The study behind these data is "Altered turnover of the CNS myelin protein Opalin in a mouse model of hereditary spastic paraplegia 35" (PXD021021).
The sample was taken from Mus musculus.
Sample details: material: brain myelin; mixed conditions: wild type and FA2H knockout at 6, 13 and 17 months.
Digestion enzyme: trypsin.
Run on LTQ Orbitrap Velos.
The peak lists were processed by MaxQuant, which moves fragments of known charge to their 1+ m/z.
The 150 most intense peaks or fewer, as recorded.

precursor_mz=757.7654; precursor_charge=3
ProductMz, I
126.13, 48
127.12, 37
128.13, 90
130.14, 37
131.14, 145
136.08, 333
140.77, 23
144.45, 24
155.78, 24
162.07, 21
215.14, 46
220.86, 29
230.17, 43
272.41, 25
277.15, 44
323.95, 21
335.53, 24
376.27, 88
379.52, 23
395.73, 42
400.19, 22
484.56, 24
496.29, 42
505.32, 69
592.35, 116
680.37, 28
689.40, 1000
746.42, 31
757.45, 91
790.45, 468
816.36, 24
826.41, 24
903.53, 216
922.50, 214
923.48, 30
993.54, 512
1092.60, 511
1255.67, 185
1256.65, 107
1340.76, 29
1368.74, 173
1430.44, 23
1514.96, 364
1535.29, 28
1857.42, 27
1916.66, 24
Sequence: REPLPSLEAVYLITPSEK[TMT6plex] (prob. 0.99)
Modified residues: a TMT 6/10/11-plex tag on K18; Molecular formula: C101[13C]4H172N23[15N]O31; Bonds covered: 11 of 17; Protein: Syntaxin-binding protein 1 (Stxbp1, O08599); Location: 65-82; Taxon: Mus musculus; Neutral mass: 2270.274 Da; Order not fixed by the main ion series: R1-L4, P5-S6, L7-E8, E17-K18
Matched peaks:
| m/z | ion |
|---|---|
| 126.13 | reporter ion |
| 127.12 | reporter ion |
| 128.13 | reporter ion |
| 130.14 | reporter ion |
| 131.14 | reporter ion |
| 136.08 | imm. Y |
| 215.14 | int IT |
| 230.17 | cleaved tag |
| 395.73 | y5++ |
| 496.29 | b4 |
| 505.32 | y2 |
| 592.35 | y3 |
| 680.37 | b6 |
| 689.40 | y4 |
| 790.45 | y5 |
| 903.53 | y6 |
| 922.50 | b8 |
| 993.54 | b9 |
| 1092.60 | b10 |
| 1255.67 | b11 |
| 1340.76 | a12 |
| 1368.74 | b12 |